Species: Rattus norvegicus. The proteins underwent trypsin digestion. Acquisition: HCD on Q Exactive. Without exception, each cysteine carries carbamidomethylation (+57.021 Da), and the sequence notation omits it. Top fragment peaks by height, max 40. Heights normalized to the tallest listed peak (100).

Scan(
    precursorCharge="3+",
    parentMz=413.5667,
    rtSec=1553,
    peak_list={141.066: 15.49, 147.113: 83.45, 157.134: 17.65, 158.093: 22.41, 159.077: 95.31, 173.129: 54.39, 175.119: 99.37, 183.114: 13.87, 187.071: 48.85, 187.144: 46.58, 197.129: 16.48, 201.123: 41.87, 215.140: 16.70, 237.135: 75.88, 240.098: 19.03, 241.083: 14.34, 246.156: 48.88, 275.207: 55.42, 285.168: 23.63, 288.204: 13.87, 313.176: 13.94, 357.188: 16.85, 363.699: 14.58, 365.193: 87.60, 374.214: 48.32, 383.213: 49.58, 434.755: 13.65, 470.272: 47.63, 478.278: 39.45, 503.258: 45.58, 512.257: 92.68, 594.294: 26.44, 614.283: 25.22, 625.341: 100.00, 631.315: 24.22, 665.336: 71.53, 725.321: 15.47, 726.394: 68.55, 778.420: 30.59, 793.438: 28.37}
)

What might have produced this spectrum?
1) DAIAGRPPADKK, secure

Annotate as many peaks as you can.
y1 at 147.113, a2 at 159.077, b2 at 187.071, y2 at 275.207, int. AGR at 285.168, y8++ at 434.755, y9++ at 470.272, b8 at 778.420